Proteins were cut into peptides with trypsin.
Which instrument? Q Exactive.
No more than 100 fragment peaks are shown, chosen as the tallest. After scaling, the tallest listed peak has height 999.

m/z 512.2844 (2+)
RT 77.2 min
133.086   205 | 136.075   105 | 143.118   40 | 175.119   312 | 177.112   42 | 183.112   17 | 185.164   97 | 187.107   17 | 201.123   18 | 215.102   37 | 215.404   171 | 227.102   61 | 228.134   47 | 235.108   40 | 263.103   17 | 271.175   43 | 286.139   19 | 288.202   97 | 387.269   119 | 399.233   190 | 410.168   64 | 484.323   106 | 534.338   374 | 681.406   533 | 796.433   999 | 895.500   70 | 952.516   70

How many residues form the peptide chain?
9 residues long.

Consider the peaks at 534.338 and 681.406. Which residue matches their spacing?
The match is phenylalanine (F): gap 147.068, residue mass 147.068.

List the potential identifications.
1) AGVDFFVIR | near certain

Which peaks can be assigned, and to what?
mz,ion
796.43,y6
681.41,y5
534.34,y4
175.12,y1
387.27,y3
288.20,y2
952.52,y8
895.50,y7
410.17,int(DFF)
228.13,b3
271.18,y2-NH3
235.11,int(DF-CO)
215.10,int(VD)
187.11,int(VD-CO)
263.10,int(DF)

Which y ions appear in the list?
y1, y2, y3, y4, y5, y6, y7 and y8.

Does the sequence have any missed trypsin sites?
Missed sites: 0.

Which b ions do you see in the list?
b3.